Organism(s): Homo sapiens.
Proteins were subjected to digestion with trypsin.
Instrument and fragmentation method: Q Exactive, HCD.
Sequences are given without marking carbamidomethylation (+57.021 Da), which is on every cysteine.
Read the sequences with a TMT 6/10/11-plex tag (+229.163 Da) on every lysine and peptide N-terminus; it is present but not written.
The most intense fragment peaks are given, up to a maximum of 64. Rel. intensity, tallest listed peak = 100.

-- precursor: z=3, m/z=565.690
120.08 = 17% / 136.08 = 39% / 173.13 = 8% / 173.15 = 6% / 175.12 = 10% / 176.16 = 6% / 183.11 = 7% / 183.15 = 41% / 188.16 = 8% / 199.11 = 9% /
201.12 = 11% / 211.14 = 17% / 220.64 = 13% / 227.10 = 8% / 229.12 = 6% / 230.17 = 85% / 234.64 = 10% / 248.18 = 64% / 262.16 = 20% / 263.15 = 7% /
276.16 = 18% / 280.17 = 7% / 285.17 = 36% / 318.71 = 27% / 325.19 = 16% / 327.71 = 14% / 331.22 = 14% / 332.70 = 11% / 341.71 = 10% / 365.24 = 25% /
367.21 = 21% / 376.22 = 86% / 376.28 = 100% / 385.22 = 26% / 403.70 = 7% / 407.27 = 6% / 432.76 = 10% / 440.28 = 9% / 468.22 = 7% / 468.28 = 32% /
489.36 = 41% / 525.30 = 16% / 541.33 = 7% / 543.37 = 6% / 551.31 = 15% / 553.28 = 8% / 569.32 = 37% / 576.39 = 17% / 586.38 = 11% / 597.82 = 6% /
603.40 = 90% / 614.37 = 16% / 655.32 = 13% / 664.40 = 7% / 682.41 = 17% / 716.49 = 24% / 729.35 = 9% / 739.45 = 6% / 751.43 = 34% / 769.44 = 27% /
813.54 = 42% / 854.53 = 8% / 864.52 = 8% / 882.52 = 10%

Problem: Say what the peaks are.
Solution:
  376.28 y1
  489.36 y2
  603.40 y3
  716.49 y4
  813.54 y5
  407.27 y5++
  331.22 b1
  468.28 b2
  234.64 b2++
  569.32 b3
  285.17 b3++
  682.41 b4
  341.71 b4++
  769.44 b5
  385.22 b5++
  882.52 b6
  586.38 y3-NH3
  551.31 b3-H2O
  276.16 b3-H2O++
  664.40 b4-H2O
  332.70 b4-H2O++
  751.43 b5-H2O
  376.22 b5-H2O++
  864.52 b6-H2O
  432.76 b6-H2O++
  440.28 a2
  541.33 a3
  854.53 a6
  173.13 internal IS-CO
  183.11 internal IS-H2O
  183.15 internal LP-CO
  201.12 internal IS
  211.14 internal LP
  325.19 internal PIN
  230.17 tag ion

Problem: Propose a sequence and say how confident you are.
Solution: THTISLPINLK
How sure: confident, 99%

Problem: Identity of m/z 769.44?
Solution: The peak at m/z 769.44 is the ion b5, which here means the first 5 residues (THTIS), charge 1+.

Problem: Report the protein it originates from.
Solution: von Willebrand factor A domain-containing protein 8 (VWA8, A3KMH1), residues 1260 to 1270.